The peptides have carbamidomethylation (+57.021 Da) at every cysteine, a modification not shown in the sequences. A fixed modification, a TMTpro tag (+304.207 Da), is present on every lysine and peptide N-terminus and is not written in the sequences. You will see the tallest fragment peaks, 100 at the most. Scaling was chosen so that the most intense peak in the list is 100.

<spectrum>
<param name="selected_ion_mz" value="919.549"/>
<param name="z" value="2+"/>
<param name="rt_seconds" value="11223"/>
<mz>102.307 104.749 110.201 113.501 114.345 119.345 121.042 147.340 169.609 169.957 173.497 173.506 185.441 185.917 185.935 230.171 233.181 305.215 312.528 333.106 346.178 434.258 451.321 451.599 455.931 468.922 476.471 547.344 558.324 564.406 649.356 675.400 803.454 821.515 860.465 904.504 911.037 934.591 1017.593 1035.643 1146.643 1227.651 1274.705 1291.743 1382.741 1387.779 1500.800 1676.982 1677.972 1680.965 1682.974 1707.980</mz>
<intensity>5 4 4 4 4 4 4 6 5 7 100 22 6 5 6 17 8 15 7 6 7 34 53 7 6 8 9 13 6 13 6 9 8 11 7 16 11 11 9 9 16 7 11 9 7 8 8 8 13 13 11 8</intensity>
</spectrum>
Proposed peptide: ELQQTLEQLK
ID confidence: near certain, 99%
Modifications: only the fixed ones | Monoisotopic mass: 1837.0806 Da | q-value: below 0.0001 | Source protein: Nuclear mitotic apparatus protein 1 (Numa1, E9Q7G0)
Identified fragments: 451.321 is y1, 434.258 is b1, 1146.643 is b7, 904.504 is b5, 305.215 is cleaved tag, 564.406 is y2, 547.344 is b2, 821.515 is y4, 934.591 is y5, 911.037 is p-NH3++, 1274.705 is b8, 675.400 is b3, 1017.593 is b6, 1291.743 is y8, 1035.643 is y6, 803.454 is b4, 1387.779 is b9

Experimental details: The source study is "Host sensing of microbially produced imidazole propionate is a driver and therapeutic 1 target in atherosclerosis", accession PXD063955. organism=Mus musculus. Protein digestion was performed with trypsin. Instrument: Orbitrap Fusion; fragmentation: HCD.